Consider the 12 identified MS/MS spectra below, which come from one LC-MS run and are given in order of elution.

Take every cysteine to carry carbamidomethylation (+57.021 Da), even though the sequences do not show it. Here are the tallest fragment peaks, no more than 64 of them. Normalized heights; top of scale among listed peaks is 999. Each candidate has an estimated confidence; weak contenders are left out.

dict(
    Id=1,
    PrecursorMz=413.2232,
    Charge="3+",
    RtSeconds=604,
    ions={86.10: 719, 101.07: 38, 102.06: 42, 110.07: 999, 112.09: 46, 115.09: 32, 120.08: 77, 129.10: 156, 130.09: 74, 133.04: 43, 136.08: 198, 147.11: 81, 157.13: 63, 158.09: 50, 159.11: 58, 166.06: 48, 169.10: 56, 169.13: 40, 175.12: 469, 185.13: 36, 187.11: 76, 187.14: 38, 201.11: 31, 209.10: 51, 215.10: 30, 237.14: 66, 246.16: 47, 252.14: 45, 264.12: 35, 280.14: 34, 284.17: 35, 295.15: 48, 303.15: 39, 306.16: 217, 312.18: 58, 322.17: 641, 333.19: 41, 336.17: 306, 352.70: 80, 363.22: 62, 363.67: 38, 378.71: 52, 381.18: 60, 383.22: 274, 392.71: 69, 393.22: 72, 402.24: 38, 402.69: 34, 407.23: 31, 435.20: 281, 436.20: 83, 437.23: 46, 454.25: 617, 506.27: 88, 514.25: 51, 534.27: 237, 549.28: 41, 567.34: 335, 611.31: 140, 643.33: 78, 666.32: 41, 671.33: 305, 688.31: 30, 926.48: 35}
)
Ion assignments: 86.10 = L/I immonium, 110.07 = H immonium, 112.09 = R-NH3 immonium, 136.08 = Y immonium, 157.13 = int(LA-CO), 158.09 = y1-NH3, 175.12 = y1, 185.13 = int(LA), 187.11 = int(DV-CO), 209.10 = int(AH), 215.10 = int(DV), 237.14 = int(VH), 280.14 = int(AAH), 284.17 = y5^2, 295.15 = y2-NH3, 303.15 = b2-NH3, 312.18 = y2, 336.17 = b5^2, 352.70 = y6^2, 383.22 = y3, 392.71 = b6^2, 393.22 = int(HLAA), 402.24 = y7^2, 435.20 = b3, 437.23 = y4-NH3, 454.25 = y4, 506.27 = a4, 534.27 = b4, 567.34 = y5, 643.33 = a5, 671.33 = b5, 926.48 = b8
Sequence: YRDVHLAAHR
Posterior probability: 0.99
Could also be: none close
Matched intensity: 70%

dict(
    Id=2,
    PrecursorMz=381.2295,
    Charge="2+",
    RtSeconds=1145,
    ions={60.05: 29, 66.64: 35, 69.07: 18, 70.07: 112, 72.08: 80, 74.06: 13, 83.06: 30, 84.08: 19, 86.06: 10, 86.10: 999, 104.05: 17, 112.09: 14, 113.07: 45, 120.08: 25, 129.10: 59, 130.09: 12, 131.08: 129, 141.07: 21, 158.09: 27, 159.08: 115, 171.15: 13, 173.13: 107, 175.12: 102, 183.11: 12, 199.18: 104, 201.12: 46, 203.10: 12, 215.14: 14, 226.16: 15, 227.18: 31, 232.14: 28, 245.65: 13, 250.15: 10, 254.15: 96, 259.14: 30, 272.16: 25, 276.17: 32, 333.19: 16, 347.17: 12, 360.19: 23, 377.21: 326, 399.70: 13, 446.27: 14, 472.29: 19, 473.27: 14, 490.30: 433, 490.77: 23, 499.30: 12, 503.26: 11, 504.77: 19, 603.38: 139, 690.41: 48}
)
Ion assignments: 60.05 = S immonium, 74.06 = T immonium, 86.10 = L/I immonium, 112.09 = R-NH3 immonium, 131.08 = a2, 141.07 = b2-H2O, 158.09 = y1-NH3, 159.08 = b2, 173.13 = int(SI-CO), 175.12 = y1, 183.11 = int(SI-H2O), 199.18 = int(II-CO), 201.12 = int(SI), 203.10 = int(TT), 215.14 = int(IT), 227.18 = int(II), 245.65 = y4^2, 254.15 = b3-H2O, 259.14 = y2-NH3, 272.16 = b3, 276.17 = y2, 360.19 = y3-NH3, 377.21 = y3, 472.29 = y4-H2O, 473.27 = y4-NH3, 490.30 = y4, 603.38 = y5, 690.41 = y6
Sequence: ASIITTR
Posterior probability: 0.99
Could also be: none close
Matched intensity: 82% | Source protein: Lipoprotein (MXAN_5297, Q1D1M5)

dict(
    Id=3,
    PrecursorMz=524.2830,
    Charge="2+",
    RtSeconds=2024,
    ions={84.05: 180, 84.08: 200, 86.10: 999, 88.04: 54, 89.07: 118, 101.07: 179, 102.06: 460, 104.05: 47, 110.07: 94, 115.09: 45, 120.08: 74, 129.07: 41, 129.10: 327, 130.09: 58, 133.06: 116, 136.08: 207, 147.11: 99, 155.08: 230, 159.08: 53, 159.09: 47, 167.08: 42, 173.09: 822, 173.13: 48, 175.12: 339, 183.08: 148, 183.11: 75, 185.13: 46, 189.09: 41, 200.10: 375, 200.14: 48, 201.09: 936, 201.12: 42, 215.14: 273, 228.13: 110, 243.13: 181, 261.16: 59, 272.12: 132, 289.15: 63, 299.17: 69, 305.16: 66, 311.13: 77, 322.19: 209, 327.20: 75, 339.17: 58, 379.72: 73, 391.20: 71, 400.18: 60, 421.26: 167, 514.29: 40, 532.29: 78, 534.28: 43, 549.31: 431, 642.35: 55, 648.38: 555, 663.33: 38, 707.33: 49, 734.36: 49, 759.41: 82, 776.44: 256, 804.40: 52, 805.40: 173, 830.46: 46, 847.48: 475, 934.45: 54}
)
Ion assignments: 84.05 = E-H2O immonium, 101.07 = Q immonium, 102.06 = E immonium, 120.08 = F immonium, 173.09 = a2, 175.12 = y1, 183.08 = b2-H2O, 200.10 = int(AQ), 200.14 = int(QV-CO), 201.09 = b2, 228.13 = int(QV), 272.12 = b3, 299.17 = int(AQV), 305.16 = y2-NH3, 322.19 = y2, 327.20 = int(VQV), 400.18 = b4, 421.26 = y3, 532.29 = y4-NH3, 549.31 = y4, 648.38 = y5, 759.41 = y6-NH3, 776.44 = y6, 830.46 = y7-NH3, 847.48 = y7
Sequence: AEAQVQVFR
Posterior probability: 0.99
Could also be: none close
Matched intensity: 59% | Source protein: Uncharacterized protein (MXAN_3025, Q1D7Y9)

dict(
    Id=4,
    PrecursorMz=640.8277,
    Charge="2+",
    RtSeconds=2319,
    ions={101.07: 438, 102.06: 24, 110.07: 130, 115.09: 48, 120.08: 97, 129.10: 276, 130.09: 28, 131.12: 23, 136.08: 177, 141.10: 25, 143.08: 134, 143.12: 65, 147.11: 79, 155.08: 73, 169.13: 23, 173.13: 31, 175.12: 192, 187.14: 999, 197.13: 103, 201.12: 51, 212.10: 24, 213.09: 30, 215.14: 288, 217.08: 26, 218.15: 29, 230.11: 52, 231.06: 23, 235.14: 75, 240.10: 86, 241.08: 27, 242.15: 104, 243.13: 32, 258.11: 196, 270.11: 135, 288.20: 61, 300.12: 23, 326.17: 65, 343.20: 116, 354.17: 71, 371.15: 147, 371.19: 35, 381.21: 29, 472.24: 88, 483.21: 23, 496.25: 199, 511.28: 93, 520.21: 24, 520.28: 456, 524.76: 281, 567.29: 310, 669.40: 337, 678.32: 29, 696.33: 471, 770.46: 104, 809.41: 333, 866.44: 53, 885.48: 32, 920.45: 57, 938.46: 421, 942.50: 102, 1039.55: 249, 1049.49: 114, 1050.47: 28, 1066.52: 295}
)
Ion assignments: 101.07 = Q immonium, 102.06 = E immonium, 136.08 = Y immonium, 175.12 = y1, 187.14 = a2, 197.13 = b2-H2O, 212.10 = int(AGT-H2O), 215.14 = b2, 230.11 = int(AGT), 240.10 = int(QE-H2O), 242.15 = int(LQ), 243.13 = int(EI), 258.11 = int(QE), 326.17 = b3-NH3, 343.20 = b3, 371.19 = int(LQE), 472.24 = b4, 496.25 = y4, 524.76 = y9-H2O^2, 567.29 = y5, 678.32 = y6-H2O, 696.33 = y6, 809.41 = y7, 920.45 = y8-H2O, 938.46 = y8, 1049.49 = y9-NH3, 1066.52 = y9
Sequence: TLQEIEAGTYR
Posterior probability: 0.99
Could also be: none close
Matched intensity: 63% | Source protein: Uncharacterized protein (MXAN_0371, Q1DFC8)

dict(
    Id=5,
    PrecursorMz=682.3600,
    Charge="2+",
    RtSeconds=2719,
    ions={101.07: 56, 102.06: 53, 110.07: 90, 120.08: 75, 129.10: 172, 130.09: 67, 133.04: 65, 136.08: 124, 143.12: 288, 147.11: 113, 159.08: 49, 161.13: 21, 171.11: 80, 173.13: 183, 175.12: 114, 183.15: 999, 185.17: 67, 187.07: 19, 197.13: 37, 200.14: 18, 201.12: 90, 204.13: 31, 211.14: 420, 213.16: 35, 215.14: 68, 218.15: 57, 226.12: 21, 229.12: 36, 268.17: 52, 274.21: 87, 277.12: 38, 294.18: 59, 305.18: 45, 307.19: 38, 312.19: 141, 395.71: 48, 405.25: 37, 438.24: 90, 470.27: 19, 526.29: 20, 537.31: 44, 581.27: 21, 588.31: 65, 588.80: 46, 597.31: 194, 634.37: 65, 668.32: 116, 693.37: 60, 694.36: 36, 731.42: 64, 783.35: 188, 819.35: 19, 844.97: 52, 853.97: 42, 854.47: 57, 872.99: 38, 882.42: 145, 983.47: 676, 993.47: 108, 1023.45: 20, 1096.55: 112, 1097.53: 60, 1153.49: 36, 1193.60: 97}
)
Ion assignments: 102.06 = E immonium, 129.10 = y1-H2O, 130.09 = y1-NH3, 136.08 = Y immonium, 143.12 = a2, 147.11 = y1, 159.08 = int(EG-CO), 171.11 = b2, 183.15 = int(PI-CO), 187.07 = int(EG), 197.13 = int(VP), 200.14 = y2-H2O, 201.12 = y2-NH3, 211.14 = int(PI), 215.14 = int(IT), 218.15 = y2, 268.17 = b3, 294.18 = int(PIT-H2O), 312.19 = int(PIT), 438.24 = y4, 526.29 = int(PITVD), 588.31 = y11-H2O^2, 597.31 = y11^2, 668.32 = y6, 783.35 = y7, 882.42 = y8, 983.47 = y9, 1096.55 = y10, 1193.60 = y11
Sequence: AVPITVDTEGYAK
Posterior probability: 0.99
Could also be: none close
Matched intensity: 71% | Source protein: nicotinate phosphoribosyltransferase (MXAN_5575, Q1D0V9)

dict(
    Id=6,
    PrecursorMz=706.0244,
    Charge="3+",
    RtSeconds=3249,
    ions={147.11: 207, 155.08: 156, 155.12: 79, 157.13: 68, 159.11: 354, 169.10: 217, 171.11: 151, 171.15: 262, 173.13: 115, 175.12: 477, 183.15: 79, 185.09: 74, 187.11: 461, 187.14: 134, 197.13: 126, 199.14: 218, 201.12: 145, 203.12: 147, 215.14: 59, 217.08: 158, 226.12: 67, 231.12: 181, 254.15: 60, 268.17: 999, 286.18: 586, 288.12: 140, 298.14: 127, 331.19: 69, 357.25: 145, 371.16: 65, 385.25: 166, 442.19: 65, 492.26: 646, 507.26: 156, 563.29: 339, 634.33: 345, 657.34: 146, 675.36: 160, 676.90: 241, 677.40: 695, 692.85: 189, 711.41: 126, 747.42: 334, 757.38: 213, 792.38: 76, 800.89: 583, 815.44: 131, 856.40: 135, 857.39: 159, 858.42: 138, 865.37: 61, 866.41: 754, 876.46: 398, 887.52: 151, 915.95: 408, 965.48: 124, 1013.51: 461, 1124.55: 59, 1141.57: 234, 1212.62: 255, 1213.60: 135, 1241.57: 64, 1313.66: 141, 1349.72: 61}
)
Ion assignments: 155.08 = int(PG), 159.11 = a2, 169.10 = b2-H2O, 171.15 = int(VV-CO), 175.12 = y1, 187.11 = b2, 199.14 = int(VV), 203.12 = int(VM-CO), 217.08 = int(SE), 226.12 = int(APG), 231.12 = int(VM), 268.17 = b3-H2O, 286.18 = b3, 288.12 = int(SEA), 357.25 = a4, 385.25 = b4, 492.26 = y4, 507.26 = y9^2, 563.29 = y5, 634.33 = y6, 657.34 = y12^2, 692.85 = y13^2, 747.42 = y7, 757.38 = y14^2, 792.38 = y15-NH3^2, 800.89 = y15^2, 866.41 = y16^2, 876.46 = y8, 915.95 = y17^2, 965.48 = y18^2, 1013.51 = y9, 1124.55 = y10-NH3, 1141.57 = y10, 1212.62 = y11, 1313.66 = y12
Sequence: VSVVMSEATAQHELAAPGYR
Posterior probability: 0.99
Could also be: none close
Matched intensity: 73% | Source protein: histidine kinase (MXAN_6702, Q1CXQ4)

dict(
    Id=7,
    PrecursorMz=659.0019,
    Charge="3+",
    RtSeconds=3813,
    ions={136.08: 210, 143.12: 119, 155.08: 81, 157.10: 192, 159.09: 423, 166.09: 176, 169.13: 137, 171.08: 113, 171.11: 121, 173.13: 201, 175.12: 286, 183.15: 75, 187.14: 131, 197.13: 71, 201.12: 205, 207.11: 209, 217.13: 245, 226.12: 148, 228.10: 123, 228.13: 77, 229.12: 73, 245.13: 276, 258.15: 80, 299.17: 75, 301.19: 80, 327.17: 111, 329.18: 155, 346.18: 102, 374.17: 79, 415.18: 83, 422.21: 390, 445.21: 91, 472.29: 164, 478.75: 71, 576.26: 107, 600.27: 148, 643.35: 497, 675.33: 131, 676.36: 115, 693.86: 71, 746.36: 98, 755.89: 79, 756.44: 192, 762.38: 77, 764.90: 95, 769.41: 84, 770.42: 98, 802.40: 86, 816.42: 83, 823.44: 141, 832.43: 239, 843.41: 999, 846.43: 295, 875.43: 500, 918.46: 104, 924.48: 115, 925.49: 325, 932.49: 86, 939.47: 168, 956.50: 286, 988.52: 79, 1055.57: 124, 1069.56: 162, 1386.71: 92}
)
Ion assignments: 157.10 = b2, 175.12 = y1, 226.12 = b3-H2O, 327.17 = b4-H2O, 346.18 = int(TPF), 422.21 = y7^2, 478.75 = y8^2, 576.26 = int(PFTTE), 675.33 = int(PFTTEV), 693.86 = y12^2, 746.36 = y6, 843.41 = y7, 939.47 = y8-NH3, 956.50 = y8, 1055.57 = y9, 1386.71 = y12
Sequence: VGSTPFTTEVLPGEHTFR
Posterior probability: 0.90
Could also be: none close
Matched intensity: 31% | Source protein: PEGA domain-containing protein (MXAN_4589, Q1D3L6)

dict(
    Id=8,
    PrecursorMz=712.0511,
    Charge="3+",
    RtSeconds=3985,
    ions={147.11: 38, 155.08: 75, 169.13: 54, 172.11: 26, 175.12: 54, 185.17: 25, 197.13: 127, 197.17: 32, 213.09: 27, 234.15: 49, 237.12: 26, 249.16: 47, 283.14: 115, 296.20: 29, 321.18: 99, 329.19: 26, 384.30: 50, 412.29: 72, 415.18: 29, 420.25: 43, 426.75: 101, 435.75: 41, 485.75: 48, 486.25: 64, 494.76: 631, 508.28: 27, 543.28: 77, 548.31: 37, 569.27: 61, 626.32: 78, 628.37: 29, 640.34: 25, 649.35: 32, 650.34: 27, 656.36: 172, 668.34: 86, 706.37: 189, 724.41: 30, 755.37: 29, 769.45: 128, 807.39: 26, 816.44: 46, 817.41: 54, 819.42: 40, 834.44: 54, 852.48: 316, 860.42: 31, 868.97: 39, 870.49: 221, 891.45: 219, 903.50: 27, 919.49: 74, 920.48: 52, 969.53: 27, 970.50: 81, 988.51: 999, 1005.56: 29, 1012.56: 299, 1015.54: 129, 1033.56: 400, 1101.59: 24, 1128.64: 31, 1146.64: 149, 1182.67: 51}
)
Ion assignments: 147.11 = y1, 155.08 = int(PG), 234.15 = y2, 283.14 = b3-H2O, 321.18 = y3, 415.18 = int(GDEL), 420.25 = y4, 426.75 = b8-H2O^2, 435.75 = b8^2, 485.75 = y10-H2O^2, 486.25 = y10-NH3^2, 494.76 = y10^2, 508.28 = b9-H2O^2, 543.28 = b5, 548.31 = y5, 569.27 = int(PGQGTQ), 649.35 = y6, 656.36 = b6, 706.37 = y7, 769.45 = b7, 817.41 = y8-NH3, 834.44 = y8, 852.48 = b8-H2O, 870.49 = b8, 891.45 = y9, 970.50 = y10-H2O, 988.51 = y10, 1005.56 = a9, 1015.54 = b9-H2O, 1033.56 = b9, 1101.59 = y11, 1128.64 = b10-H2O, 1146.64 = b10
Sequence: KGDELILTYIPGQGTQVSSK
Posterior probability: 0.99
Could also be: none close
Matched intensity: 75% | Source protein: Chalcone isomerase domain-containing protein (MXAN_4947, Q1D2M0)

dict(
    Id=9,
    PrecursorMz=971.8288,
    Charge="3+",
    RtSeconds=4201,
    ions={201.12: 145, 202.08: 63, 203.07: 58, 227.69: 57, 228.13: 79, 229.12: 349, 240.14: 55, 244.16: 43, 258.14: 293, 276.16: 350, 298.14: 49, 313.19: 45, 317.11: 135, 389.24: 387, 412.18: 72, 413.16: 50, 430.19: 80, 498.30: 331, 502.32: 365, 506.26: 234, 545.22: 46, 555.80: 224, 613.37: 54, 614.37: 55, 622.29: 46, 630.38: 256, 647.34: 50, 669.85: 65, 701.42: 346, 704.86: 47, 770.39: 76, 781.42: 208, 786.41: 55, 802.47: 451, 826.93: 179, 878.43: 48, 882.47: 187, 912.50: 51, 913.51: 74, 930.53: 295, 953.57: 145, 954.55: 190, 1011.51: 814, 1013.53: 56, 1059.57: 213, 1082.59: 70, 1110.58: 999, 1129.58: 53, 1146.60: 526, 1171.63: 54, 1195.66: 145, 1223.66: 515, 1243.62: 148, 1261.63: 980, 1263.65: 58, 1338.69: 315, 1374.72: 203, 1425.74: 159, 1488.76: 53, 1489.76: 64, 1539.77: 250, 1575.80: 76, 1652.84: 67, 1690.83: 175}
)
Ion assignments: 201.12 = a2, 202.08 = int(SN), 203.07 = int(DS), 228.13 = int(NL), 229.12 = b2, 258.14 = y2-H2O, 276.16 = y2, 313.19 = int(AQL), 317.11 = int(DSN), 389.24 = y3, 430.19 = int(IDSN), 498.30 = b4, 502.32 = y4, 506.26 = b9^2, 555.80 = b10^2, 613.37 = y5-NH3, 630.38 = y5, 669.85 = b12^2, 701.42 = y6, 704.86 = b13-NH3^2, 770.39 = b14^2, 781.42 = b7, 802.47 = y7, 826.93 = b15^2, 882.47 = b8, 913.51 = y8-NH3, 930.53 = y8, 1011.51 = b9, 1059.57 = y9, 1082.59 = a10, 1110.58 = b10, 1129.58 = y10-NH3, 1146.60 = y10, 1223.66 = b11, 1243.62 = y11-H2O, 1261.63 = y11, 1338.69 = b12, 1374.72 = y12, 1425.74 = b13, 1488.76 = y13, 1489.76 = y13 M+1, 1539.77 = b14, 1575.80 = y14, 1652.84 = b15, 1690.83 = y15
Sequence: VELRPGETEVIDSNLDSEQTAQLLEK
Posterior probability: 0.99
Could also be: none close
Matched intensity: 89% | Source protein: DUF4230 domain-containing protein (MXAN_6327, Q1CYS1)

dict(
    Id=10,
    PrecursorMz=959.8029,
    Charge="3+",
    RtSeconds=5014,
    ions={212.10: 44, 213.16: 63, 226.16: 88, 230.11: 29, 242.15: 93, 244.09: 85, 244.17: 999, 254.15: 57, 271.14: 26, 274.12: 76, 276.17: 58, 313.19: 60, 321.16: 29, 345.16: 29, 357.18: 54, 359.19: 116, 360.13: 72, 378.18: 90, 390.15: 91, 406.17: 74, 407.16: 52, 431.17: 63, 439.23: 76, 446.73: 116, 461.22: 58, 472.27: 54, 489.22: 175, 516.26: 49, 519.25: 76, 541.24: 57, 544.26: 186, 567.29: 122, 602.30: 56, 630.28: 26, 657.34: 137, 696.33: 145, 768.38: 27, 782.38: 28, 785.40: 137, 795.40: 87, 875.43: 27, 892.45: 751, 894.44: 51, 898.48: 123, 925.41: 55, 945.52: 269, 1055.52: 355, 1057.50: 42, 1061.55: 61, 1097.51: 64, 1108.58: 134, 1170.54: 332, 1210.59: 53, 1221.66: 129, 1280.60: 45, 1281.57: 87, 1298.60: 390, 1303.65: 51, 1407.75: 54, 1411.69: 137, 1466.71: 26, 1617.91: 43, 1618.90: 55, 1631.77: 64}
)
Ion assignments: 242.15 = int(IQ), 244.09 = int(QD), 271.14 = int(AQA), 274.12 = b2, 276.17 = y2, 313.19 = int(QAI), 345.16 = b3, 357.18 = int(IQD), 360.13 = int(CAQ), 407.16 = int(QDY), 431.17 = int(CAQA), 439.23 = y3, 446.73 = y7^2, 516.26 = a5, 519.25 = y8-H2O^2, 544.26 = b5, 567.29 = y4, 657.34 = b6, 696.33 = y5, 785.40 = b7, 795.40 = y6, 875.43 = y7-NH3, 892.45 = y7, 898.48 = b8, 1055.52 = y8, 1061.55 = b9, 1170.54 = y9, 1280.60 = y10-H2O, 1281.57 = y10-NH3, 1298.60 = y10, 1303.65 = b13, 1411.69 = y11, 1466.71 = b14, 1631.77 = y13
Sequence: LCAQAIQIYGGAGYIQDYPVEQYTR
Posterior probability: 0.99
Could also be: none close
Matched intensity: 58% | Source protein: Acyl-CoA dehydrogenase (MXAN_4671, Q1D3D6)

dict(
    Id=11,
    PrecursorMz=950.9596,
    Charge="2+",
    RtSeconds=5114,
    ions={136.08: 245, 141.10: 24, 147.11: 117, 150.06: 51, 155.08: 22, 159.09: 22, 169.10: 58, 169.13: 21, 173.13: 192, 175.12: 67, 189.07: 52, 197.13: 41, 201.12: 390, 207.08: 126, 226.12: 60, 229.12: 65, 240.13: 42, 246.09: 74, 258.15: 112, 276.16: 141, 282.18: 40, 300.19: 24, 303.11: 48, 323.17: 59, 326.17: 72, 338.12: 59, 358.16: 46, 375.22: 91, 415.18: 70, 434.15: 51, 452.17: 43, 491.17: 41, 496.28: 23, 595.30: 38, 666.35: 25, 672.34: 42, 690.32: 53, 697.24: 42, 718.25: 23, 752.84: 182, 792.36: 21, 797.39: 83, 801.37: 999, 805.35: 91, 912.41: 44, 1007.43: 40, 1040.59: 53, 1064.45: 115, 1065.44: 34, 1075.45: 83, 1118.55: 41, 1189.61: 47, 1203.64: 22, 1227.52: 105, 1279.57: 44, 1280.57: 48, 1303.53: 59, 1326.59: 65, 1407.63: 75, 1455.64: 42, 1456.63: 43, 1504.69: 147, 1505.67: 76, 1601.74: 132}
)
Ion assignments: 136.08 = Y immonium, 147.11 = y1, 155.08 = int(PG), 169.13 = int(VP-CO), 173.13 = a2, 197.13 = int(VP), 201.12 = b2, 226.12 = int(PGA), 229.12 = int(VE), 258.15 = y2-H2O, 276.16 = y2, 282.18 = b3-H2O, 300.19 = b3, 323.17 = int(PPGA), 375.22 = y3, 595.30 = y5, 666.35 = y6, 752.84 = y14^2, 792.36 = y15-H2O^2, 797.39 = y7, 801.37 = y15^2, 912.41 = y8, 1279.57 = y11, 1280.57 = y11 M+1, 1407.63 = y13, 1504.69 = y14, 1601.74 = y15
Sequence: SLVPPGAGFYDMAGYVEK
Posterior probability: 0.99
Could also be: none close
Matched intensity: 63% | Source protein: Dipeptidyl peptidase IV (dpp4, Q1DEY9)

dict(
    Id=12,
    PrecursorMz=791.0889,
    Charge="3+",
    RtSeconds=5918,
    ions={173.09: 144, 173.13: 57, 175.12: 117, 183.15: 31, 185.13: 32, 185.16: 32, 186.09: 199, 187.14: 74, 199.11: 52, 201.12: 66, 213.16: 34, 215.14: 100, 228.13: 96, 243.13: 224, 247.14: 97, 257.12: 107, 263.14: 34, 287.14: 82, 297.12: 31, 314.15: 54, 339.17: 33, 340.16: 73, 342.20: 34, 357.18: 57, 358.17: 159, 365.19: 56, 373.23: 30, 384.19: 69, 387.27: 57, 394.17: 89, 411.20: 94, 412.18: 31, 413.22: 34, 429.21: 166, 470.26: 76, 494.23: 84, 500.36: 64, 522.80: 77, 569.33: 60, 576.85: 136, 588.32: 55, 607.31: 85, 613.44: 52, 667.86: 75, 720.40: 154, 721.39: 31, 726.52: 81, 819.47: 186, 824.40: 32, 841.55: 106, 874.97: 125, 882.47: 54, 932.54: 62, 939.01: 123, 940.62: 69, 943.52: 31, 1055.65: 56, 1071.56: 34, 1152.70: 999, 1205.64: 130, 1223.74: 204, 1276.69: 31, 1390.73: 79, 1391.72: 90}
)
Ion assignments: 215.14 = a2, 243.13 = b2, 314.15 = int(GQQ), 339.17 = int(EVQ-H2O), 342.20 = b3, 357.18 = int(EVQ), 365.19 = y3, 413.22 = int(QVGQ), 470.26 = b4, 494.23 = y4, 569.33 = b5, 607.31 = y5, 720.40 = y6, 819.47 = y7, 882.47 = b8, 932.54 = y8, 1205.64 = y11, 1276.69 = y12, 1390.73 = y13
Sequence: IEVQVGQQVNAGDTLVILESMK
Posterior probability: 0.99
Could also be: none close
Matched intensity: 26% | Source protein: Biotin/lipoic acid binding domain protein (MXAN_5594, Q1D0U0)

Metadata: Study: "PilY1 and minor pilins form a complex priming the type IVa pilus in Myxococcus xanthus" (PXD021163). The biological material was derived from Myxococcus xanthus DK 1622. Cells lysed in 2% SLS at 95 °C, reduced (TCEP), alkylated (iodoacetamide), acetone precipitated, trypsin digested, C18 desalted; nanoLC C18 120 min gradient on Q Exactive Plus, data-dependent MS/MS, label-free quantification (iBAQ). Recorded for this sample: strain: DK1622 derivative. The protein sample was treated with trypsin for digestion.